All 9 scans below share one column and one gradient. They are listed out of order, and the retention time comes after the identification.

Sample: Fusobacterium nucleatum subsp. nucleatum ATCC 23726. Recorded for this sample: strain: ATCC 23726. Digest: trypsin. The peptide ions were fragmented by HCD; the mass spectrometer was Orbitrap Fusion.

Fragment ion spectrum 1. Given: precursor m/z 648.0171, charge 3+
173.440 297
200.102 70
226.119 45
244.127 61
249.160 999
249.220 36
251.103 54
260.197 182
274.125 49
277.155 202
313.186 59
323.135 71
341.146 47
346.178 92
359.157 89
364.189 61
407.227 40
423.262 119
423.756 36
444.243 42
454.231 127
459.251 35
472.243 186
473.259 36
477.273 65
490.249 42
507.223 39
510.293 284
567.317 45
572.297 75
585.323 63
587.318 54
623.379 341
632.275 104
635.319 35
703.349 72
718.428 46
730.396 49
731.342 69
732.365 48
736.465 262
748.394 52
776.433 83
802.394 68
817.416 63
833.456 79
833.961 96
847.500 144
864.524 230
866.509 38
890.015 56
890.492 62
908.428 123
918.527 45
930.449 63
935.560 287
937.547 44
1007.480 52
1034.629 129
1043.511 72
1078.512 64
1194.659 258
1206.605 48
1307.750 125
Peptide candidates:
1) YLDDKLC[Carbamidomethyl]VAQILSYIK	99%
Assigned peaks: y2 260.197; y3 423.262; y4 510.293; y5 623.379; y6 736.465; y7 864.524; y8 935.560; y9 1034.629; y10 1194.659; y11 1307.750; y12²⁺ 718.428; y14²⁺ 833.456; b2 277.155; b6 748.394; b7 908.428; b8 1007.480; b9 1078.512; b10 1206.605; y7-NH3 847.500; y7-H2O²⁺ 423.756; y8-NH3 918.527; a2 249.160; a3 364.189; int. SY 251.103; int. LC[Carbamidomethyl] 274.125; int. AQI 313.186; int. DDK 359.157; int. LDDK 472.243; int. ILSY 477.273; y14²⁺ iso1 833.961
Eluted at 36.6 min

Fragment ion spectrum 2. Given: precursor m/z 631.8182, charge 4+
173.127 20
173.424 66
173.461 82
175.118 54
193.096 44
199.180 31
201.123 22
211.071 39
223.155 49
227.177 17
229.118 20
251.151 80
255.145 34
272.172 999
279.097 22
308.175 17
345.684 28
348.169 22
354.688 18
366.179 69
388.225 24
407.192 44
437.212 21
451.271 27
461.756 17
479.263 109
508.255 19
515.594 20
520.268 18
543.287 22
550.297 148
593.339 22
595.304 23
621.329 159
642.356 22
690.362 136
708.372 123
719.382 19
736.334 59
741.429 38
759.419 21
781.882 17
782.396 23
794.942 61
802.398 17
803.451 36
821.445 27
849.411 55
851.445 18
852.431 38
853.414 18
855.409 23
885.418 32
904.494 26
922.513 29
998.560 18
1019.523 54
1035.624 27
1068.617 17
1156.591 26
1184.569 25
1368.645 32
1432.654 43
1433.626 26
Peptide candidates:
1) HLDIAASLTM[Oxidation]EGLHGIIDAYDPR	99%
Assigned peaks: y1 175.118; y2 272.172; y6 736.334; y7 849.411; y9 1019.523; y10 1156.591; b2 251.151; b3 366.179; b4 479.263; b5 550.297; b6 621.329; b7 708.372; b7²⁺ 354.688; b8 821.445; b9 922.513; b9²⁺ 461.756; b15²⁺ 781.882; y2-NH3 255.145; b3-H2O 348.169; b7-H2O 690.362; b7-H2O²⁺ 345.684; b8-H2O 803.451; b9-H2O 904.494; a2 223.155; a4 451.271; a6 593.339; int. SL-CO 173.127; int. II-CO 199.180; int. SL 201.123; int. II 227.177; int. LD 229.118; int. YD 279.097; int. GLH 308.175; int. EGLH 437.212
Eluted at 33.8 min

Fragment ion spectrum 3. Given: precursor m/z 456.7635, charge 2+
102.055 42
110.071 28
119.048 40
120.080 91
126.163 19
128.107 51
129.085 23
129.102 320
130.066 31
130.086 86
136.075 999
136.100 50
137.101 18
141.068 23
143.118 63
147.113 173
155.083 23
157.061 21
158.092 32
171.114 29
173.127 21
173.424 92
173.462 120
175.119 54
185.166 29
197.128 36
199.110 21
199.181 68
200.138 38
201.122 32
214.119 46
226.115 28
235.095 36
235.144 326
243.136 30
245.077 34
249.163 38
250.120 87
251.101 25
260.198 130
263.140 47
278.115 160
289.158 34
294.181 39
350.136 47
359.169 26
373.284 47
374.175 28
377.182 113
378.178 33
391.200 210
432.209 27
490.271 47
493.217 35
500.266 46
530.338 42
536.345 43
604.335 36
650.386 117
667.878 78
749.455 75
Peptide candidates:
1) YVNYLLK	99%
Assigned peaks: y1 147.113; y2 260.198; y3 373.284; y4 536.345; y5 650.386; y6 749.455; b2 263.140; b3 377.182; y1-H2O 129.102; y1-NH3 130.086; b3-H2O 359.169; a2 235.144; int. VN 214.119; int. NY-CO 250.120; int. NY 278.115; int. NYL 391.200; imm(Y) 136.075
Eluted at 27.9 min

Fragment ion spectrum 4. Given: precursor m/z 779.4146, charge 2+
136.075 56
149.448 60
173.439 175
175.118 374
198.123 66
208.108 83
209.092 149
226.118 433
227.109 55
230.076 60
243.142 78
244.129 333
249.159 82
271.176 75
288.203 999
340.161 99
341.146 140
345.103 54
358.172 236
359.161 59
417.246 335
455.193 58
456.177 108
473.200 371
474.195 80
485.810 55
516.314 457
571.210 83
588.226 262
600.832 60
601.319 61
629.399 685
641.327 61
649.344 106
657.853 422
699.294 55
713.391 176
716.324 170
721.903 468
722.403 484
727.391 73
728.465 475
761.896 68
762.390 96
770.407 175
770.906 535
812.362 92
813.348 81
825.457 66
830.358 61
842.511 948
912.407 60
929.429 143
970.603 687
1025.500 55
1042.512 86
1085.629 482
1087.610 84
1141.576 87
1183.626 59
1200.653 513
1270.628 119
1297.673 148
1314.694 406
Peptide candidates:
1) DKNDDKNVIVEIR	99%
Assigned peaks: y1 175.118; y2 288.203; y3 417.246; y4 516.314; y5 629.399; y6 728.465; y7 842.511; y8 970.603; y8²⁺ 485.810; y9 1085.629; y10 1200.653; y10²⁺ 600.832; y11 1314.694; y11²⁺ 657.853; y12²⁺ 721.903; b2 244.129; b3 358.172; b4 473.200; b5 588.226; b6 716.324; b7 830.358; b8 929.429; b9 1042.512; b10 1141.576; b11 1270.628; y2-NH3 271.176; y10-NH3 1183.626; y11-NH3 1297.673; y11-NH3²⁺ 649.344; y12-NH3²⁺ 713.391; b2-H2O 226.118; b3-H2O 340.161; b3-NH3 341.146; b4-H2O 455.193; b4-NH3 456.177; b6-NH3 699.294; b7-H2O 812.362; b8-NH3 912.407; b9-NH3 1025.500; precursor-H2O²⁺ 770.407; precursor-NH3²⁺ 770.906; int. ND 230.076; int. NDD 345.103; y12²⁺ iso1 722.403
Eluted at 23.3 min

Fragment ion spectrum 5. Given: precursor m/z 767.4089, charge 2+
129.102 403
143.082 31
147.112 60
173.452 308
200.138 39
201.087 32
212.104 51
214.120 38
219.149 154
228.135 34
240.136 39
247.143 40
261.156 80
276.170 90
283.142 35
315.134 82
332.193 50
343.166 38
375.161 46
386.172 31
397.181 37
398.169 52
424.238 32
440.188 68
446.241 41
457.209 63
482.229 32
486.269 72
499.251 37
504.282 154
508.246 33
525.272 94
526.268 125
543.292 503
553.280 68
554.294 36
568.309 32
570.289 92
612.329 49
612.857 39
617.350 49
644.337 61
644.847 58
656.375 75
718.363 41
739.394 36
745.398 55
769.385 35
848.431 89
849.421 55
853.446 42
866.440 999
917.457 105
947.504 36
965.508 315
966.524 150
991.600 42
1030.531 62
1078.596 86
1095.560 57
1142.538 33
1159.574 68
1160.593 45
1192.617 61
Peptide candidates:
1) VFKEINM[Oxidation]IPNANK	99%
Assigned peaks: y1 147.112; y2 261.156; y3 332.193; y4 446.241; y5 543.292; y6 656.375; y8 917.457; y9 1030.531; y10 1159.574; y11²⁺ 644.337; b2 247.143; b4 504.282; y1-H2O 129.102; y5-NH3 526.268; y10-NH3 1142.538; b4-H2O 486.269; a2 219.149; int. PNA 283.142; int. PNAN 397.181
Eluted at 23.0 min

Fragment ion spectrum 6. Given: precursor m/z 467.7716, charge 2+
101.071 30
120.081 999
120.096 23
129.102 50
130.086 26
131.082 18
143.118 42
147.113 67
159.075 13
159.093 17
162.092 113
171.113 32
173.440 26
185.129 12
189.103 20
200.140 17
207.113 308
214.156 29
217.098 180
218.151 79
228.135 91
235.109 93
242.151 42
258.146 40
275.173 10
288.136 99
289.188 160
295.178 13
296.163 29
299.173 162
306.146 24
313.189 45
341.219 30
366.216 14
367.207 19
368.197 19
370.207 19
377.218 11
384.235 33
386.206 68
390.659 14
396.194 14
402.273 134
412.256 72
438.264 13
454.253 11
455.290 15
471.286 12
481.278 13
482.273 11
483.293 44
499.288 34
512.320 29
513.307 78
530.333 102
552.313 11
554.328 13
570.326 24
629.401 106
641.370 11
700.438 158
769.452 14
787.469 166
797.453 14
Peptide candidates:
1) FSAVQIAAK	99%
Assigned peaks: y1 147.113; y2 218.151; y3 289.188; y4 402.273; y5 530.333; y6 629.401; y7 700.438; y8 787.469; b2 235.109; b3 306.146; y1-H2O 129.102; y1-NH3 130.086; y2-H2O 200.140; y5-NH3 513.307; b2-H2O 217.098; b3-H2O 288.136; a2 207.113; int. SA-CO 131.082; int. AV-CO 143.118; int. SA 159.075; int. AV 171.113; int. IA 185.129; int. QI-CO 214.156; int. VQ 228.135; int. QI 242.151; int. SAV 258.146; int. AVQ 299.173; int. QIA 313.189; int. VQI 341.219; int. SAVQ 386.206; int. AVQI 412.256; imm(Q) 101.071; imm(F) 120.081
Eluted at 25.0 min

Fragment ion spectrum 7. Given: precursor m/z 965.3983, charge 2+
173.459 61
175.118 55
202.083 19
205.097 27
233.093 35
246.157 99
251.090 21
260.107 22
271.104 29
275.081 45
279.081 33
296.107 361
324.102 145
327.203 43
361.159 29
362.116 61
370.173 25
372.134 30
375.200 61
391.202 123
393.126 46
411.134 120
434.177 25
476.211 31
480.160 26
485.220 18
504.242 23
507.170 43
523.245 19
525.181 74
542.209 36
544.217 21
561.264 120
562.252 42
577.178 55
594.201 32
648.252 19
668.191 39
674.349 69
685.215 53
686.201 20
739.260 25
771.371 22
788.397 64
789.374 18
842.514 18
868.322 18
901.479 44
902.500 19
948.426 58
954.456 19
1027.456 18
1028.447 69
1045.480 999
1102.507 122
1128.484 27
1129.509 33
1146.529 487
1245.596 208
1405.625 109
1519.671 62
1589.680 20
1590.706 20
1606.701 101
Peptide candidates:
1) C[Carbamidomethyl]YSNC[Carbamidomethyl]VTPC[Carbamidomethyl]NLGEEAR	99%
Assigned peaks: y1 175.118; y2 246.157; y3 375.200; y4 504.242; y5 561.264; y6 674.349; y7 788.397; y8 948.426; y9 1045.480; y9²⁺ 523.245; y10 1146.529; y11 1245.596; y12 1405.625; y13 1519.671; y14 1606.701; b2 324.102; b3 411.134; b4 525.181; b5 685.215; y7-NH3 771.371; y9-H2O 1027.456; y9-NH3 1028.447; y10-NH3 1129.509; y14-NH3 1589.680; b3-H2O 393.126; b4-H2O 507.170; b5-NH3 668.191; a2 296.107; int. SN 202.083; int. C[Carbamidomethyl]V 260.107; int. NC[Carbamidomethyl] 275.081; int. C[Carbamidomethyl]VT 361.159; int. SNC[Carbamidomethyl] 362.116; int. PC[Carbamidomethyl]N 372.134; int. PC[Carbamidomethyl]NL 485.220
Eluted at 24.4 min

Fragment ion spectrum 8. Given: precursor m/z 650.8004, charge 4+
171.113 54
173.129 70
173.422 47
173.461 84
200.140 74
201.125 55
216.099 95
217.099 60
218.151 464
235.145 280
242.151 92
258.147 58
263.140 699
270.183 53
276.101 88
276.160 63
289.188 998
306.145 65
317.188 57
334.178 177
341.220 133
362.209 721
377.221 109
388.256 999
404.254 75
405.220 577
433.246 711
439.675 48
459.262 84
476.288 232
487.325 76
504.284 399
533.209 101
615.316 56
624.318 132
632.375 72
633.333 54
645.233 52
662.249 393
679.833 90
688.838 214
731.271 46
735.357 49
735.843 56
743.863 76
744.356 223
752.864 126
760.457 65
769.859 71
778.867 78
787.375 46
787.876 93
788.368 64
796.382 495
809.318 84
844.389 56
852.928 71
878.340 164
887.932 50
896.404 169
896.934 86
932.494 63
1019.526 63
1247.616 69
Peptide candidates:
1) M[Oxidation]QEQEFSLSQENNSGDKVEKEK	99%
Assigned peaks: y2 276.160; y3 404.254; y6 760.457; y8 932.494; y9 1019.526; y11 1247.616; y11²⁺ 624.318; y12²⁺ 688.838; y13²⁺ 752.864; y14²⁺ 796.382; y15²⁺ 852.928; b2 276.101; b4 533.209; b5 662.249; b6 809.318; y2-H2O 258.147; y11-H2O²⁺ 615.316; y12-H2O²⁺ 679.833; y13-H2O²⁺ 743.863; y13-NH3²⁺ 744.356; y14-H2O²⁺ 787.375; y14-NH3²⁺ 787.876; y16-NH3²⁺ 887.932; b7-H2O 878.340
Eluted at 21.0 min

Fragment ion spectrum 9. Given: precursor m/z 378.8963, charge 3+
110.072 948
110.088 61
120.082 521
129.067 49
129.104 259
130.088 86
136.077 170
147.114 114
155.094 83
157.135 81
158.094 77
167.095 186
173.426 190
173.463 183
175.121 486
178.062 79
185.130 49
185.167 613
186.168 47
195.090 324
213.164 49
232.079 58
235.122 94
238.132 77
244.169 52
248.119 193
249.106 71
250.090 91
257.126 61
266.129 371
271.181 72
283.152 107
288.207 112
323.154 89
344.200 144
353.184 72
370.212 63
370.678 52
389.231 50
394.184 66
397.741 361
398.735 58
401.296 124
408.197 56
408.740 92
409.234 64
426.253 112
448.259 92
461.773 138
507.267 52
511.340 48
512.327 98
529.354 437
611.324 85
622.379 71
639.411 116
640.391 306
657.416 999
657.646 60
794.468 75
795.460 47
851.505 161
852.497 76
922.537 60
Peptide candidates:
1) VIAGHQQLLR	99%
Assigned peaks: y1 175.121; y2 288.207; y3 401.296; y4 529.354; y5 657.416; y6 794.468; y6²⁺ 397.741; y7 851.505; y7²⁺ 426.253; y8 922.537; y8²⁺ 461.773; b2 213.164; y1-NH3 158.094; y2-NH3 271.181; y4-H2O 511.340; y4-NH3 512.327; y5-NH3 640.391; y6-NH3²⁺ 389.231; a2 185.167; int. AG 129.067; int. IA-CO 157.135; int. GH-CO 167.095; int. IA 185.130; int. GH 195.090; int. HQ-CO 238.132; int. QQ 257.126; int. HQ 266.129; int. GHQ 323.154; int. QQL 370.212; imm(H) 110.072; a2 iso1 186.168
Eluted at 21.1 min